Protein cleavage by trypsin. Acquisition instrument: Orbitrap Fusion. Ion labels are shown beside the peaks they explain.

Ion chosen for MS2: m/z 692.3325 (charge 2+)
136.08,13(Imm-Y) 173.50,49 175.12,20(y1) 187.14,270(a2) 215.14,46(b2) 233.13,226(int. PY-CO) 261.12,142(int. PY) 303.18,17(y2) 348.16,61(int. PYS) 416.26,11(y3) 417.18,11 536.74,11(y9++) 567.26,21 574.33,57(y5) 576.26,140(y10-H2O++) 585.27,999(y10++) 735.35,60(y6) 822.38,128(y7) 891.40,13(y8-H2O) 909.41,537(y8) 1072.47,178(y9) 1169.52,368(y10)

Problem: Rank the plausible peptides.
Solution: TIPYSSC[Carboxymethyl]GTIQR (prob. 0.99)